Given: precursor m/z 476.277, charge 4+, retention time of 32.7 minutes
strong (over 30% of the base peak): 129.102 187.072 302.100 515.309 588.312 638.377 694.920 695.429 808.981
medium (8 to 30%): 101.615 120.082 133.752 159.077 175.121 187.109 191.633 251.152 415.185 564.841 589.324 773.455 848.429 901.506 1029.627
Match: VDADILFVKQVEEKIR
ID confidence: 99%
Cleavages seen: 8 of 15
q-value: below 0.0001
Species: Acididesulfobacillus acetoxydans
Measured neutral mass: 1901.079 Da
Order not fixed by the main ion series: V1-A3, D4-I5, V11-I15
Annotated peaks:
- y_1, 175.121
- y_6, 773.455
- y_7, 901.506
- y_8 2+, 515.309
- y_9 2+, 564.841
- y_10 2+, 638.377
- y_11 2+, 694.920
- y_13 2+, 808.981
- a_2, 187.109
- DA-CO internal, 159.077
- DA internal, 187.072
- DAD internal, 302.100
- DADI internal, 415.185
- Imm-F, 120.082

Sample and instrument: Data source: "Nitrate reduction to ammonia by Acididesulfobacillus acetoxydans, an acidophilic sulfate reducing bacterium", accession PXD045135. The specimen is from Acididesulfobacillus acetoxydans. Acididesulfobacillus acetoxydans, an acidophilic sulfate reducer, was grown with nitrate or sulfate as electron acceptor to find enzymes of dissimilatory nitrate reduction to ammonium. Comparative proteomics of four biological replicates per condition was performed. Experimental condition: strain: DSM 29876; material: cells; medium: anoxic basal medium with glycerol and yeast extract; time: mid-exponential phase; treatment: nitrate as electron acceptor (20 mM nitrate). The proteins were cleaved with trypsin. The peptide ions were fragmented by HCD; the mass spectrometer was Orbitrap Exploris 480.